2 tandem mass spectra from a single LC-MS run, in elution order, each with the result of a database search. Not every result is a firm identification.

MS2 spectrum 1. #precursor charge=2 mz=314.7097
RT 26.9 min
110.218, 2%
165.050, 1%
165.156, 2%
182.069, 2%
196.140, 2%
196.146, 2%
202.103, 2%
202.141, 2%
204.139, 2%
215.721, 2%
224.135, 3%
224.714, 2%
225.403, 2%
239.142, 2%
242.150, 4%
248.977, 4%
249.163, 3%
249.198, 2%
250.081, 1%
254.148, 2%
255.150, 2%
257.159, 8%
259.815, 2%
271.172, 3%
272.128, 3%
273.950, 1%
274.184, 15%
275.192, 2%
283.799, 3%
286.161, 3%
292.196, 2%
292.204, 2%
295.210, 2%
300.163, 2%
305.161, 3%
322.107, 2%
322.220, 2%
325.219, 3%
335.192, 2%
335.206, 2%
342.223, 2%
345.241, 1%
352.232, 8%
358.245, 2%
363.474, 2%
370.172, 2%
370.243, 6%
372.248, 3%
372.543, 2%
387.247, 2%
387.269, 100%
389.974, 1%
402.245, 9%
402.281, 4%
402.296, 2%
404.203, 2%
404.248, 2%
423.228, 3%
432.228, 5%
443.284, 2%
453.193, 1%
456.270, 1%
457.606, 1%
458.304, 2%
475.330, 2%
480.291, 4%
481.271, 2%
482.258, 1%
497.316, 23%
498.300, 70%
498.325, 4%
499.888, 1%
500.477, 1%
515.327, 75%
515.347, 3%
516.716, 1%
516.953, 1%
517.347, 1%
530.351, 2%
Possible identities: no confident match

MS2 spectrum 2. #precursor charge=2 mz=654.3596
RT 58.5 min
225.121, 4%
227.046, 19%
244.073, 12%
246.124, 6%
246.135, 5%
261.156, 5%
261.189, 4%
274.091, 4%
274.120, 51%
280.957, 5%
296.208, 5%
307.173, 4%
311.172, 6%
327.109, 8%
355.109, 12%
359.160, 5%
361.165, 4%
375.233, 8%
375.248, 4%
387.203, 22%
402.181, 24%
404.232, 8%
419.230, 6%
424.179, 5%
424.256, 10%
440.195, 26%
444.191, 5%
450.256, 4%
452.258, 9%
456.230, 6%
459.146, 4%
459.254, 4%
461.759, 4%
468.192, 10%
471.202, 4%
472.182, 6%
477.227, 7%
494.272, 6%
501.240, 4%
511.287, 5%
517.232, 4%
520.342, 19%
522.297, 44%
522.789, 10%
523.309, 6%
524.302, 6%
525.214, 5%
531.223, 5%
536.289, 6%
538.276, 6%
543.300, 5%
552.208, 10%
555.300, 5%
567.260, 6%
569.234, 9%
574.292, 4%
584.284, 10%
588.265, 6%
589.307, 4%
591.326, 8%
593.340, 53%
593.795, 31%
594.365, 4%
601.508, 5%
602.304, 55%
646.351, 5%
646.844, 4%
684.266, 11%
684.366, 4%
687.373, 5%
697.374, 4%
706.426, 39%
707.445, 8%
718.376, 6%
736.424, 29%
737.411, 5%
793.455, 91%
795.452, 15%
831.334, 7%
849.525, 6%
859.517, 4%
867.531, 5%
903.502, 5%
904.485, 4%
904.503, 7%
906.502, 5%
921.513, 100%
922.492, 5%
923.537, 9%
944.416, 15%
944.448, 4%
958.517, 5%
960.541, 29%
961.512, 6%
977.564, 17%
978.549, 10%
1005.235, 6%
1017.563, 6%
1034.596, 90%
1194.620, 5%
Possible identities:
1) LC[Carbamidomethyl]LQSIAFISR - 99%
Intensity explained: 51%
Protein: Transmembrane protein 33 (TMEM33, P57088)
Organism: Homo sapiens
What each peak is: a2 at 246.124 | b2 at 274.120 | y3 at 375.233 | b3 at 387.203 | int C[Carbamidomethyl]LQ at 402.181 | int SIAF at 419.230 | y8-H2O++ at 452.258 | y4 at 522.297 | b5-H2O at 584.284 | y10-NH3++ at 589.307 | y5 at 593.340 | b5 at 602.304 | b6-H2O at 697.374 | y6 at 706.426 | y7 at 793.455 | y8-H2O at 903.502 | y8-NH3 at 904.485 | y8 at 921.513 | y9-NH3 at 1017.563 | y9 at 1034.596 | y10 at 1194.620

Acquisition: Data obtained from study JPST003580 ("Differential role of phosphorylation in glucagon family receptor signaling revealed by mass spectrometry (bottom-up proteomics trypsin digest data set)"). The sample material stems from Homo sapiens. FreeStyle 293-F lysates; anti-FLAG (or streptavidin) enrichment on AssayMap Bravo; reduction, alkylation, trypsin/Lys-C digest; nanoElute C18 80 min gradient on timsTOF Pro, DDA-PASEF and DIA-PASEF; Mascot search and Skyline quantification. Conditions of this sample: strain: FreeStyle 293-F; material: cells; treatment: glucagon (1-29); dose: 1 µM; time: 10 min. Proteins were cut into peptides with trypsin.